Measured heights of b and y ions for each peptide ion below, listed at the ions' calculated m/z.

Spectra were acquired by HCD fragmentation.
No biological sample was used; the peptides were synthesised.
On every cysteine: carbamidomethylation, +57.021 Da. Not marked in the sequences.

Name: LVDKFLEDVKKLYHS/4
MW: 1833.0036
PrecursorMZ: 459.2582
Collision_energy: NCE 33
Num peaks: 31
106.0499 15 y1
213.1598 26 b2
243.1088 59 y2
292.1764 2 y7^3+
302.1787 1 b5^2+
324.1792 9 y5^2+
328.1867 5 b3
388.2267 26 y6^2+
406.1721 23 y3
437.7609 95 y7^2+
456.2816 4 b4
495.2744 20 y8^2+
502.9487 33 y12^3+
519.2562 27 y4
541.2910 52 y13^3+
559.7957 30 y9^2+
574.3138 51 y14^3+
603.3501 15 b5
616.3377 56 y10^2+
647.3511 62 y5
658.3846 2 b11^2+
689.8719 100 y11^2+
716.4341 3 b6
753.9194 23 y12^2+
775.4461 22 y6
811.4329 25 y13^2+
874.5145 6 y7
960.5037 2 b8
989.5414 10 y8
1118.5841 11 y9
1231.6681 4 y10

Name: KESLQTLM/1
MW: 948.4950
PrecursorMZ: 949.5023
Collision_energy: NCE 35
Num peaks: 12
150.0583 17 y1
258.1448 100 b2
263.1424 27 y2
345.1768 54 b3
364.1901 11 y3
458.2609 82 b4
492.2487 19 y4
586.3195 95 b5
605.3327 5 y5
687.3672 77 b6
800.4512 91 b7
821.4073 4 y7

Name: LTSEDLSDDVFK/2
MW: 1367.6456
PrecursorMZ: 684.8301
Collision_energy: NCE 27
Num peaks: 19
147.1128 6 y1
215.1390 54 b2
294.1812 12 y2
302.1711 1 b3
393.2496 5 y3
431.2137 3 b4
508.2766 7 y4
534.2482 2 y9^2+
546.2406 8 b5
577.7642 7 y10^2+
623.3035 11 y5
628.2881 10 y11^2+
659.3246 3 b6
710.3356 44 y6
823.4196 24 y7
938.4465 44 y8
1067.4891 19 y9
1154.5211 100 y10
1255.5688 19 y11

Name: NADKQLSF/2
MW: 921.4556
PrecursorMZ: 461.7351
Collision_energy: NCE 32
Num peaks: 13
166.0863 100 y1
186.0873 18 b2
253.1183 42 y2
301.1143 4 b3
379.1956 6 b7^2+
429.2092 4 b4
494.2609 4 y4
557.2678 17 b5
622.3559 9 y5
670.3519 18 b6
737.3828 25 y6
757.3839 10 b7
808.4199 7 y7

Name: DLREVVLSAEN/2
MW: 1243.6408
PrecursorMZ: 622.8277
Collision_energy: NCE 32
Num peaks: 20
133.0608 100 y1
229.1183 3 b2
262.1034 25 y2
307.1689 2 b5^2+
333.1405 10 y3
356.7030 3 b6^2+
385.2194 5 b3
413.2451 4 b7^2+
420.1725 11 y4
456.7611 6 b8^2+
492.2797 1 b9^2+
514.2620 8 b4
533.2566 6 y5
613.3304 30 b5
712.3988 73 b6
825.4828 70 b7
912.5149 46 b8
983.5520 58 b9
1016.5371 1 y9
1112.5946 54 b10

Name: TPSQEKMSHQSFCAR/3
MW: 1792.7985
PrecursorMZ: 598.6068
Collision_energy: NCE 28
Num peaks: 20
199.1077 22 b2
384.6765 11 y6^2+
406.1867 6 y3
453.2060 17 y7^2+
496.7220 11 y8^2+
513.7373 17 b9^2+
553.2551 17 y4
562.2422 6 y9^2+
577.7666 22 b10^2+
621.2826 11 b11^2+
626.2897 17 y10^2+
640.2872 61 y5
690.8110 22 y11^2+
754.8403 22 y12^2+
768.3458 39 y6
798.3563 100 y13^2+
810.3507 22 b14^2+
846.8827 11 y14^2+
905.4047 6 y7
992.4366 6 y8

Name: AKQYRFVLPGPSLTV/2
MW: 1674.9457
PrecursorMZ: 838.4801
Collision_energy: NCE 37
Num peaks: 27
118.0863 3 y1
200.1394 9 b2
219.1339 19 y2
328.1979 5 b3
332.2180 1 y3
447.2532 3 b7^2+
491.2613 2 b4
503.7953 5 b8^2+
516.3028 10 y5
552.3217 4 b9^2+
573.3243 4 y6
580.8324 6 b10^2+
629.3588 3 b11^2+
647.3624 14 b5
670.3770 33 y7
672.8748 6 b12^2+
783.4611 4 y8
794.4308 11 b6
893.4992 35 b7
1006.5833 100 b8
1103.6360 2 b9
1160.6575 29 b10
1185.6990 2 y11
1344.7423 7 b12
1348.7623 4 y12
1457.8263 1 b13
1476.8209 3 y13

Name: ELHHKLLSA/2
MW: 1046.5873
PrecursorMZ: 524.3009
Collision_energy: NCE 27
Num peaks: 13
177.0870 46 y2
290.1711 9 y3
380.1928 35 b3
403.2376 100 y7^2+
436.2610 55 b7^2+
459.7796 17 y8^2+
517.2518 8 b4
531.3501 16 y5
645.3467 9 b5
668.4090 50 y6
758.4308 23 b6
805.4679 14 y7
871.5148 28 b7

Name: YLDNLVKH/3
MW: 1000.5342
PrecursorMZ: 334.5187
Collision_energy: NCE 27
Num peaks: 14
156.0768 100 y1
192.1237 1 y3^2+
248.6657 2 y4^2+
277.1547 7 b2
284.1717 33 y2
305.6872 15 y5^2+
363.2007 28 y6^2+
383.2401 31 y3
392.1816 5 b3
419.7427 24 y7^2+
496.3242 21 y4
506.2245 2 b4
610.3671 20 y5
725.3940 31 y6

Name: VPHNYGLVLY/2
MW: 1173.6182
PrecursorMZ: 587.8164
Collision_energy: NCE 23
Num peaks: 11
182.0812 63 y1
295.1652 85 y2
391.2032 10 b7^2+
394.2336 5 y3
440.7374 41 b8^2+
497.2794 37 b9^2+
611.2936 2 b5
668.3151 1 b6
781.3992 27 b7
880.4676 100 b8
993.5516 39 b9

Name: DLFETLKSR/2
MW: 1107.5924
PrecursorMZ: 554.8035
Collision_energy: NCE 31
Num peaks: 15
175.1190 23 y1
229.1183 52 b2
262.1510 19 y2
302.6925 10 y5^2+
367.2138 12 y6^2+
376.1867 22 b3
390.2459 53 y3
440.7480 84 y7^2+
497.2900 33 y8^2+
503.3300 46 y4
505.2293 10 b4
604.3777 100 y5
606.2770 4 b5
733.4203 80 y6
880.4887 99 y7

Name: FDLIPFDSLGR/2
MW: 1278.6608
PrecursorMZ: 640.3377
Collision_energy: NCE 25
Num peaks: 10
263.1026 8 b2
376.1867 55 b3
396.2060 9 y7^2+
432.2565 2 y4
452.7480 2 y8^2+
489.2708 9 b4
694.3519 1 y6
791.4046 100 y7
904.4887 4 y8
1017.5728 2 y9

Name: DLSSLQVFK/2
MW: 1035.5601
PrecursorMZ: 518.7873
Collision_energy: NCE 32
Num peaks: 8
147.1128 16 y1
229.1183 26 b2
294.1812 19 y2
393.2496 13 y3
521.3082 11 y4
634.3923 14 y5
721.4243 28 y6
808.4564 100 y7